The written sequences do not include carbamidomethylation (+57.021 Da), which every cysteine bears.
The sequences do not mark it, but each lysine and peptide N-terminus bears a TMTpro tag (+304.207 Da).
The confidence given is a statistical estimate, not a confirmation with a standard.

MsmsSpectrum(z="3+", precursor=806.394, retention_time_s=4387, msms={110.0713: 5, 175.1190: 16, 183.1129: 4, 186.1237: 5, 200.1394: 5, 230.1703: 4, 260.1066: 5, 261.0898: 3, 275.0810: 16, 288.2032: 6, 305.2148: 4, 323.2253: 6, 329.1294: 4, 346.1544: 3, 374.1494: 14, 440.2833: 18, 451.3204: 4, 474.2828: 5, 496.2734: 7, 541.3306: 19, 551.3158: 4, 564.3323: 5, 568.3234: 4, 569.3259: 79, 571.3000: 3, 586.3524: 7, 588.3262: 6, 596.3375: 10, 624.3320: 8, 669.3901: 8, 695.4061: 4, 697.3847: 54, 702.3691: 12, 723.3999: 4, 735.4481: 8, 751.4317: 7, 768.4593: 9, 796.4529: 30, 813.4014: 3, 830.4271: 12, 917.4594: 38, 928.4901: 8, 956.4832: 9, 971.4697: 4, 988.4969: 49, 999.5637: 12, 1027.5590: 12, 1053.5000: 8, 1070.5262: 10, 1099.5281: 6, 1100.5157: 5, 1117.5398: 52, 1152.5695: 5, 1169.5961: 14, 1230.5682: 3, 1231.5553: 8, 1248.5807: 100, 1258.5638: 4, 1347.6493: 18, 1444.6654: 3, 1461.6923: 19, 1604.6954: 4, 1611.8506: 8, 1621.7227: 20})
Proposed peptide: TYQVCNVMEASQNNWLR (prob. 0.99)
Mods: only the fixed ones; Elemental formula: C97[13C]7H162N28[15N]2O32S2; Theoretical neutral mass: 2416.1588 Da; Matched intensity: 82%; Bond coverage: 15 of 16; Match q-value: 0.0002; Organism: Rattus norvegicus; Order taken from the database: T1-Y2
Marked peaks:
y1 +R	175.12
y2 +L	288.20
y3 +W	474.28
y4 +N	588.33
y5 +N	702.37
y6 +Q	830.43
y7 +S	917.46
y8 +A	988.50
y9 +E	1117.54
y10 +M	1248.58
y11 +V	1347.65
y12 +N	1461.69
y13 +C	1621.72
b2 +TY	569.33
b3 +Q	697.38
b4 +V	796.45
b5 +C	956.48
b6 +N	1070.53
b7 +V	1169.60
y4-NH3	571.30
y6-NH3	813.40
y8-NH3	971.47
y9-H2O	1099.53
y9-NH3	1100.52
y10-H2O	1230.57
y10-NH3	1231.56
y12-NH3	1444.67
y13-NH3	1604.70
b2-H2O	551.32
b6-NH3	1053.50
b7-NH3	1152.57
a2	541.33
a3	669.39
a4	768.46
a5	928.49
int(VC)	260.11
int(ME)	261.09
int(CN)	275.08
int(VCN)	374.15
cleaved tag	305.21

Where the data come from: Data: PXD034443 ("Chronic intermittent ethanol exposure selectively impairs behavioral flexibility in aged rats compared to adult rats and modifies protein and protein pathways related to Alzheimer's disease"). Derived from Rattus norvegicus. The sample: material: hippocampus; time: young adult (8 weeks old at start); tmt mix: ethanol gavage and water gavage rats; fraction: 6. The proteins had been digested by trypsin. Note that the instrument was Q Exactive HF.